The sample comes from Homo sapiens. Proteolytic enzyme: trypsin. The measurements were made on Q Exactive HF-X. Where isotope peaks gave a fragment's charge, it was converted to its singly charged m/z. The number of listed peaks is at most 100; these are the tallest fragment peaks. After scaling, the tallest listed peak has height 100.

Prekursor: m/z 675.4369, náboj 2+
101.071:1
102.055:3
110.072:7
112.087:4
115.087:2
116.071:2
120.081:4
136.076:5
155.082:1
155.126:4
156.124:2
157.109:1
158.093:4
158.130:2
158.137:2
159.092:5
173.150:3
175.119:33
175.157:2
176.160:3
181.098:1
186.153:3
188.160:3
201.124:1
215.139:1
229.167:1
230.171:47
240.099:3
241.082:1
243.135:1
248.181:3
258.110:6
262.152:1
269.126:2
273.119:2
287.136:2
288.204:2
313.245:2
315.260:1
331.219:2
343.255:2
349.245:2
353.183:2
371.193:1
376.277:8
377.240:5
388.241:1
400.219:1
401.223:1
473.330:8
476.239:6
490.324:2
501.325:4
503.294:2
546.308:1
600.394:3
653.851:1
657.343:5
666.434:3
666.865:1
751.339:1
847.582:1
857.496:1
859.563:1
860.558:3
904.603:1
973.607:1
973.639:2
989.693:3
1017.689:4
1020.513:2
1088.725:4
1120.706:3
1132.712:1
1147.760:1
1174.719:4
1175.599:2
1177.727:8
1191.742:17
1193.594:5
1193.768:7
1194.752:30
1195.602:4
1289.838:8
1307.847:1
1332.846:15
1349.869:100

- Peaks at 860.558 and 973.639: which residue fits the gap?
  The interval measures 113.081 and matches leucine or isoleucine (L/I), residue mass 113.084.

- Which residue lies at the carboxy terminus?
  R, that is, arginine.

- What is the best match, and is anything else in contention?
  [+229.1629]-FLK[+229.1629]GLASR, confident, 99%

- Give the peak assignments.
  imm. R-NH3 112.09 | imm. F 120.08 | y1-H2O 157.11 | y1-NH3 158.09 | y1 175.12 | tag ion 230.17 | y2 262.15 | a1 349.25 | b1 377.24 | b2 490.32 | y5 503.29 | prec-H2O^2+ 666.43 | b3 847.58 | y6 860.56 | b4 904.60 | y7 973.64 | a5 989.69 | b5 1017.69 | b6 1088.73 | prec 1349.87

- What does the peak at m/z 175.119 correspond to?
  Assignment for m/z 175.119: y1, i.e. the last residue (R), charge 1+.